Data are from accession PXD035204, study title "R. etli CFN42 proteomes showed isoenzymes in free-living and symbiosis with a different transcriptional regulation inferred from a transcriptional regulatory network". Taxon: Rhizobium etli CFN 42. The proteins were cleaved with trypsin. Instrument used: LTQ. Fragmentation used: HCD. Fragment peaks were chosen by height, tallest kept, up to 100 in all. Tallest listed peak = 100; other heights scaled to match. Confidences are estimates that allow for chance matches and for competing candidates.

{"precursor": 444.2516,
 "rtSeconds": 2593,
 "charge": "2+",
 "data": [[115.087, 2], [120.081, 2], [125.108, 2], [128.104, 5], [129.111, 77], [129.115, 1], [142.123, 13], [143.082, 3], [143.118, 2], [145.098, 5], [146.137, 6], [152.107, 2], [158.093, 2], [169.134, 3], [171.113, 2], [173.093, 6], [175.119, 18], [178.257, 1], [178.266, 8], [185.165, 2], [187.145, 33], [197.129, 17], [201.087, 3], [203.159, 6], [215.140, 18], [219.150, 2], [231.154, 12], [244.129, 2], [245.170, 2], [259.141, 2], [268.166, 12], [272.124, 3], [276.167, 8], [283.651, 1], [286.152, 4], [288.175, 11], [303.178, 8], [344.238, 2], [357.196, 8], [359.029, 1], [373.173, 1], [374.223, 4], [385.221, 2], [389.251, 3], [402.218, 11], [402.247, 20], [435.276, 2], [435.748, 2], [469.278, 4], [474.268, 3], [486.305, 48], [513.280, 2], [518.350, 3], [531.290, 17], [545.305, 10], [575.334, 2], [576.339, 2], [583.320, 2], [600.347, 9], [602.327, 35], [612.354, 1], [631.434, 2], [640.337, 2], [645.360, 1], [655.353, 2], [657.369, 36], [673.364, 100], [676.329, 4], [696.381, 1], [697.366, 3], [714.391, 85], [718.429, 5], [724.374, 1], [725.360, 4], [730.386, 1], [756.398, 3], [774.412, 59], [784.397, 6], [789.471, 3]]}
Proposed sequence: ITAAEVGAR
P(correct): 99%
Calculated monoisotopic mass: 886.4872 Da
Intensity explained: 46%
Backbone bonds with an ion: 7 of 8
Protein match: NAD-specific glutamate dehydrogenase protein (RHE_CH04105, Q2K2T8)
Protein positions: 1109-1117
Species: Rhizobium etli
Residues whose order the peaks leave open: G7-A8
Peaks accounted for: 115.087 -> internal-AA-28, 129.115 -> immonium R, 143.082 -> internal-AA, 145.098 -> internal-TA-28, 158.093 -> y_1-17, 173.093 -> internal-TA, 175.119 -> y_1, 187.145 -> a_2, 197.129 -> b_2-18, 201.087 -> internal-AE, 215.140 -> b_2, 244.129 -> internal-TAA, 268.166 -> b_3-18, 272.124 -> internal-AAE, 286.152 -> y_3-17, 303.178 -> y_3, 373.173 -> internal-TAAE, 385.221 -> y_4-17, 402.247 -> y_4, 513.280 -> y_5-18, 531.290 -> y_5, 602.327 -> y_6, 655.353 -> y_7-18, 673.364 -> y_7, 756.398 -> y_8-18, 774.412 -> y_8